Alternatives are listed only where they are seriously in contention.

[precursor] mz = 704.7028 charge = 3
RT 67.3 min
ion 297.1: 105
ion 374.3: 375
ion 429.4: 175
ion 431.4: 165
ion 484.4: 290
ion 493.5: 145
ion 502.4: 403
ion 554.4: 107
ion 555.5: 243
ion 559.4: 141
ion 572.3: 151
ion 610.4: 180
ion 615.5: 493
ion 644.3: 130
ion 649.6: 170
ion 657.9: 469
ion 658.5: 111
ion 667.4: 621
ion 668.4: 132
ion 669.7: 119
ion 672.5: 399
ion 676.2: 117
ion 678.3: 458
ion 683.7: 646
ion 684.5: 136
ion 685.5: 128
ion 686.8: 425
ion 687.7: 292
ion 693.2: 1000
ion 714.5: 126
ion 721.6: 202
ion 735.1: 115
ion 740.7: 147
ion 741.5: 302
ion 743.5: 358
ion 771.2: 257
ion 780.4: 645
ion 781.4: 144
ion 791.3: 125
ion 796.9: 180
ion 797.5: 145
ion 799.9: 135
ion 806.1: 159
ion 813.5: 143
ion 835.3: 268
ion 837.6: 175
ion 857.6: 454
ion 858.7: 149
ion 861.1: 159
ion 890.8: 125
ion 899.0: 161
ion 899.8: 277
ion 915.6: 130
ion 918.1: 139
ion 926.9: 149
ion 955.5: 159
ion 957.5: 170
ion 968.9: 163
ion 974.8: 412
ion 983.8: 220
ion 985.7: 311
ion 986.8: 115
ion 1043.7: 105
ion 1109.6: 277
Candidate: E(cam)GAEQIISEIQNQLQNLK
Confidence: toss-up, 40%
Also possible: (cam)-EGAEQIISEIQNQLQNLK (long shot, 15%); EGAE(cam)QIISEIQNQLQNLK (long shot, 10%)
Localization is not certain.
Fragment assignments (best match):
y3	374.3
y7 2+	429.4
y4-H2O	484.4
y8 2+	493.5
y4	502.4
b5-H2O	554.4
b5	572.3
y5	615.5
y11 2+	657.9
b6-H2O	667.4
y12 2+	714.5
y6	743.5
y13 2+	771.2
b14 2+	806.1
y14 2+	835.3
y7	857.6
y7 M+1	858.7
b15-H2O 2+	861.1
y15 2+	899.8
b16-H2O 2+	918.1
b17-H2O 2+	974.8
b17 2+	983.8
y8	985.7
y8 M+1	986.8
b10-H2O	1109.6

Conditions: Organism(s): Bacillus subtilis subsp. subtilis str. 168. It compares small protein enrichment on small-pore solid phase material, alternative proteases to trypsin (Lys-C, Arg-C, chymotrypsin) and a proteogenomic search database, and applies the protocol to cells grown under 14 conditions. Conditions of this sample: strain: 168 trp+; material: cells (intracellular proteins); extract: Lys-C digest; method: LTQ Orbitrap Elite, CID. The protein sample was treated with trypsin for digestion. Fragmentation type: CID. Expect fragment mass errors of up to 0.5 m/z.